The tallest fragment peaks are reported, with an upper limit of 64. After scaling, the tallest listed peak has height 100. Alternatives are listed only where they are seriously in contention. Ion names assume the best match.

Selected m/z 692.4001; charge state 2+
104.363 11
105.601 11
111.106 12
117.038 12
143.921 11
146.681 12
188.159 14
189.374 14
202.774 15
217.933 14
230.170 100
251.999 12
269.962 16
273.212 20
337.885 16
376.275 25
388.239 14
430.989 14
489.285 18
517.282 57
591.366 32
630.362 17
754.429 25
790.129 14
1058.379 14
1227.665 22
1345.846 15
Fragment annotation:
m/z 376.275: y1
m/z 591.366: y3
m/z 754.429: y4
m/z 388.239: b2
m/z 517.282: b3
m/z 630.362: b4
m/z 273.212: a1
m/z 489.285: a3
m/z 230.170: tag ion
Rank 1: [TMT6plex]-ASEIYSQK[TMT6plex]
How sure: very strong
Not ruled out: none close
Elemental formula: C56[13C]8H104N12[15N]2O19; Monoisotopic mass: 1382.7811 Da; Precursor error: +3.3 ppm; Cleavages seen: 5 of 7; Protein: Nebulette (NEBL, A0A5F9D632); Protein's organism: Oryctolagus cuniculus

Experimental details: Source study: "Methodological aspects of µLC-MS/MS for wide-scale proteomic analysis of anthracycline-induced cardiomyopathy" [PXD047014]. The sample was sourced from Oryctolagus cuniculus. Experimental condition: strain: New Zealand White; material: left ventricular myocardium; tmt channels: daunorubicin-treated and saline control, 3 animals each. Proteins were cut into peptides with trypsin. Fragment spectra were generated by HCD and measured on Q Exactive.